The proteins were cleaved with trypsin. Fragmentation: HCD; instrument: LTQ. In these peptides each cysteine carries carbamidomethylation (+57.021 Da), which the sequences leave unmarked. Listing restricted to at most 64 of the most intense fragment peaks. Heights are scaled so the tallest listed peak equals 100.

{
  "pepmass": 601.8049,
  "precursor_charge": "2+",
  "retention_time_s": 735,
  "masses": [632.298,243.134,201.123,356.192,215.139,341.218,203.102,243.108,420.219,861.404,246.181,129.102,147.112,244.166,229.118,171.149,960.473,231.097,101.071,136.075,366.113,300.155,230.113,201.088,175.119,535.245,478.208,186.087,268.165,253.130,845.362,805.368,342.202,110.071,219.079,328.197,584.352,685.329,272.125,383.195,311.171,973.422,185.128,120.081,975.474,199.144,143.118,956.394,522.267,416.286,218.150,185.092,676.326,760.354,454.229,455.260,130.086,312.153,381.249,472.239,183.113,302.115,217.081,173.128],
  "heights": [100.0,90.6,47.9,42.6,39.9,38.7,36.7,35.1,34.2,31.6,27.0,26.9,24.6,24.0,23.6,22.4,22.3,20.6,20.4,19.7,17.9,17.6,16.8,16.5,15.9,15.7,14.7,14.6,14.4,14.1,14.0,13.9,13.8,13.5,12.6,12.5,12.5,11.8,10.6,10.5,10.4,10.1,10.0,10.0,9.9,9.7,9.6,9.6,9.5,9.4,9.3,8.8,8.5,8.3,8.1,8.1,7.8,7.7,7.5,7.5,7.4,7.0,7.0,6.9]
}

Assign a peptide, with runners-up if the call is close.
IEVTQPN(deam)GSTR (confident, 99%)

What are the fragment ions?
632.298 (y(6)+), 243.134 (b(2)+), 215.139 (a(2)+), 420.219 (y(4)+), 861.404 (y(8)+), 960.473 (y(9)+), 101.071 (imm Q), 175.119 (y(1)+), 535.245 (y(5)+), 342.202 (b(3)+), 760.354 (y(7)+)

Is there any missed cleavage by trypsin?
No site was missed.

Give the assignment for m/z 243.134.
The identity of the m/z 243.134 peak is b(2)+: the first 2 residues (IE), charge 1+.

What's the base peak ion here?
The ion y(6)+ gives the peak at m/z 632.298; it corresponds to the last 6 residues (PNGSTR), charge 1+.

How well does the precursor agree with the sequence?
The calculated m/z is 601.8042, so the error is +1.1 ppm.